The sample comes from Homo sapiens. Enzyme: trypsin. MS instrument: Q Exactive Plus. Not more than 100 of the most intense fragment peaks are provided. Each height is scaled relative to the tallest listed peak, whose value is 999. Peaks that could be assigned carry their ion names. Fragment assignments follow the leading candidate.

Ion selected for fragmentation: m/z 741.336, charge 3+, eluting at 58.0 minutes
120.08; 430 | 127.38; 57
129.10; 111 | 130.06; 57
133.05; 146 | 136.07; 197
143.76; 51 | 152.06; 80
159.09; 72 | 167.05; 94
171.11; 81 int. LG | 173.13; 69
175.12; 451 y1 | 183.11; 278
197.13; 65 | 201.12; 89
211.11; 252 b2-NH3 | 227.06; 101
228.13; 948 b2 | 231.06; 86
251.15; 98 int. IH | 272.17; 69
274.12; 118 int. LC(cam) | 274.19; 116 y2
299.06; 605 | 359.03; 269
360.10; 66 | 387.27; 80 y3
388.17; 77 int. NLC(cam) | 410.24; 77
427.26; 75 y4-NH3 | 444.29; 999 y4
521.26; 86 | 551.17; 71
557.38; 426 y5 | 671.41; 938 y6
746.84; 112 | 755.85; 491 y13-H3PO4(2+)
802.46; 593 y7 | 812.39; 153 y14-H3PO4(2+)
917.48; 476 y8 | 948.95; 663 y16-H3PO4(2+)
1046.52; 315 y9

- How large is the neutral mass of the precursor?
  2220.986 Da, which is the difference m/z − 1.00728 multiplied by 3.

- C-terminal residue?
  Arginine [R].

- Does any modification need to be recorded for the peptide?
  Yes. Mods: carbamidomethylation on C4 and phosphorylation on S7.

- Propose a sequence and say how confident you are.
  INLC(cam)IHS(ph)EEEDMNLGLVR, confident, 99%

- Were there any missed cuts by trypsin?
  No missed sites.

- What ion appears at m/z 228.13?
  Peak m/z 228.13 -> b2: the first 2 residues (IN), charge 1+.